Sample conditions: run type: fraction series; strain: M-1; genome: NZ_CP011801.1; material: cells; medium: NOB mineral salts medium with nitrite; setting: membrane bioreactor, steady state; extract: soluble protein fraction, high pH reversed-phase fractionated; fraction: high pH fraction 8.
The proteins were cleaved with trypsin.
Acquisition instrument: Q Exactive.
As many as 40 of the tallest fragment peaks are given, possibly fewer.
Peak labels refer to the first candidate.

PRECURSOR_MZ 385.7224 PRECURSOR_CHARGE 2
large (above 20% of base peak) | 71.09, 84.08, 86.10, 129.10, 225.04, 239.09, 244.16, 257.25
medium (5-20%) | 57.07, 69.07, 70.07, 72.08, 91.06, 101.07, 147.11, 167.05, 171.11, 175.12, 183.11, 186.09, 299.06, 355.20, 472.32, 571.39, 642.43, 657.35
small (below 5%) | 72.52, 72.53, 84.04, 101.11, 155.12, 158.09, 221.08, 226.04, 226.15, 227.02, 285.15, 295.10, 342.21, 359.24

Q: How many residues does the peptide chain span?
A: Residues: 7.

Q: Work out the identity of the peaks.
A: 86.10: L/I immonium, 84.08: K-NH3 immonium, 244.16: y2, 129.10: y1-H2O, 657.35: y6, 72.08: V immonium, 101.07: Q immonium, 70.07: P immonium, 355.20: y3-H2O, 171.11: b2, 147.11: y1, 285.15: int GQV, 101.11: K immonium, 84.04: E-H2O immonium, 226.15: y2-H2O

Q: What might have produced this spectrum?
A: IGQVEPK
How sure: very high
Probable co-eluting peptide: KAVLIAR (2+, m/z 385.76): 175.12: y1, 359.24: y3, 472.32: y4, 571.39: y5, 642.43: y6